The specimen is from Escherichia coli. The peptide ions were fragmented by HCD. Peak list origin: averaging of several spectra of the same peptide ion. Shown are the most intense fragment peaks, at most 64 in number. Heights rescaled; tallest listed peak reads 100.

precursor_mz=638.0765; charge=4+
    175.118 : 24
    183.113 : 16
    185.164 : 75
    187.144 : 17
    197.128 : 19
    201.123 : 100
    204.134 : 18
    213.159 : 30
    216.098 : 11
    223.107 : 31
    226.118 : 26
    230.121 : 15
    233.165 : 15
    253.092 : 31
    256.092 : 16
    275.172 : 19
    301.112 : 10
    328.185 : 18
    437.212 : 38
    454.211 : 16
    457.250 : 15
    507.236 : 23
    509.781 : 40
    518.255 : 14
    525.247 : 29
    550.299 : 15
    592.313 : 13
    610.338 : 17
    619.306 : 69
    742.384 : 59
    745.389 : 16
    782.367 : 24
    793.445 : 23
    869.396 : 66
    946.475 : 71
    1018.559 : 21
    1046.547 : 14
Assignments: 204.134 = y2, 275.172 = y3, 518.255 = y5, 619.306 = y6, 782.367 = y7, 869.396 = y8, 213.159 = b2, 328.185 = b3, 185.164 = a2, 301.112 = int DGQ
Proposed peptide: VIDGQINLRDAVN(deam)GTISYTNEAGK
Match probability: 0.75
Next best: VIDGQIN(deam)LRDAVNGTISYTNEAGK (prob. 0.10)
These differ only in where the modification sits.
Protein's organism: Escherichia coli